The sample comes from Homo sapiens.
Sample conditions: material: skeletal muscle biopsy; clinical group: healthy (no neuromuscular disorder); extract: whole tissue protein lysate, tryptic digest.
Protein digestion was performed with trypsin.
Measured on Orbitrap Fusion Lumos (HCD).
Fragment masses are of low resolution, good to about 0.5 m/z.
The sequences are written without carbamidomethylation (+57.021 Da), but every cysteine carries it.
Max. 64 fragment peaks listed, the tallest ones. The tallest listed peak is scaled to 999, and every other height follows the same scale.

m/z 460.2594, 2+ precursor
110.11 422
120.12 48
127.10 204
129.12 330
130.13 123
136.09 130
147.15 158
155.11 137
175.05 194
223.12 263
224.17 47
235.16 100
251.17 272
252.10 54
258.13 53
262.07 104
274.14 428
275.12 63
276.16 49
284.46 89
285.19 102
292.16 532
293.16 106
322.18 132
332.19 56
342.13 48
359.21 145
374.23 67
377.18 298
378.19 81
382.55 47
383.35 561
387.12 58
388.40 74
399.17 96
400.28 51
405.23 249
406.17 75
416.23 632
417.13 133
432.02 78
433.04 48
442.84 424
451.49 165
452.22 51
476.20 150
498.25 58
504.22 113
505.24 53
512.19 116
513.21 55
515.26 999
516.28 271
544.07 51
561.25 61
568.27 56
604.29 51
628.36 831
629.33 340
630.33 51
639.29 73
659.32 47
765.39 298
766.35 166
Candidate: GPHLVGPSR
Confidence: 0.99
Modifications: none | Theoretical neutral mass: 918.5035 Da | Precursor error: +0.8 ppm | Share of listed intensity explained: 64% | Protein's organism: Homo sapiens
Annotation:
110.11 422 immonium H
120.12 48 ?
127.10 204 a2
129.12 330 ?
130.13 123 ?
136.09 130 ?
147.15 158 ?
155.11 137 b2
175.05 194 y1
223.12 263 ?
224.17 47 ?
235.16 100 ?
251.17 272 ?
252.10 54 ?
258.13 53 y5(2+)
262.07 104 y2
274.14 428 b3-H2O
275.12 63 ?
276.16 49 ?
284.46 89 ?
285.19 102 ?
292.16 532 b3
293.16 106 ?
322.18 132 ?
332.19 56 ?
342.13 48 y3-NH3
359.21 145 y3
374.23 67 ?
377.18 298 ?
378.19 81 ?
382.55 47 ?
383.35 561 y7(2+)
387.12 58 ?
388.40 74 ?
399.17 96 y4-NH3
400.28 51 ?
405.23 249 b4
406.17 75 b4 M+1
416.23 632 y4
417.13 133 y4 M+1
432.02 78 ?
433.04 48 ?
442.84 424 ?
451.49 165 precursor-H2O(2+)
452.22 51 ?
476.20 150 ?
498.25 58 y5-NH3
504.22 113 b5
505.24 53 ?
512.19 116 ?
513.21 55 ?
515.26 999 y5
516.28 271 y5 M+1
544.07 51 ?
561.25 61 b6
568.27 56 ?
604.29 51 ?
628.36 831 y6
629.33 340 y6 M+1
630.33 51 ?
639.29 73 ?
659.32 47 ?
765.39 298 y7
766.35 166 y7 M+1